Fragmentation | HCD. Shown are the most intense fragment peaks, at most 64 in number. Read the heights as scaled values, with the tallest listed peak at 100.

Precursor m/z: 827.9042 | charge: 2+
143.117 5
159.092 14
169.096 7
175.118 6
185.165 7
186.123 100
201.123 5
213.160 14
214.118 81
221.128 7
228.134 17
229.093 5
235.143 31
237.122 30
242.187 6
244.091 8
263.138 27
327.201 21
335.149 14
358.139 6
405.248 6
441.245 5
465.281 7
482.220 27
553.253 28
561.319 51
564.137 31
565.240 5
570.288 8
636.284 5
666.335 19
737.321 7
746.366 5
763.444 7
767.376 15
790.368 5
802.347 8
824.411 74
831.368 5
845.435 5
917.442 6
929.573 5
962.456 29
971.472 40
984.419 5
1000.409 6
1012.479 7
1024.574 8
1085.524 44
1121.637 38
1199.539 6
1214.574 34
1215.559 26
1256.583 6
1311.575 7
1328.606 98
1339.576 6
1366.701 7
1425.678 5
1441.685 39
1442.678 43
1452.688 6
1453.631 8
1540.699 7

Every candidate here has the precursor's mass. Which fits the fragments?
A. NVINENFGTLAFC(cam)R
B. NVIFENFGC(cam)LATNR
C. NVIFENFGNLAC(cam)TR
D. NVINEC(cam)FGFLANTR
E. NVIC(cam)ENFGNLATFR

Choose A, NVINENFGTLAFC(cam)R.

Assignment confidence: 0.99
Annotation: y1 = 175.12 | int. VI-CO = 185.17 | a2 = 186.12 | int. VI = 213.16 | b2 = 214.12 | int. IN = 228.13 | int. NE = 244.09 | b3 = 327.20 | y2 = 335.15 | b4 = 441.25 | y3 = 482.22 | y4 = 553.25 | b5 = 570.29 | y5 = 666.34 | y6 = 767.38 | y7 = 824.41 | y8 = 971.47 | y9 = 1085.52 | y10 = 1214.57 | y11-NH3 = 1311.58 | y11 = 1328.61 | y12 = 1441.69 | y12 M+1 = 1442.68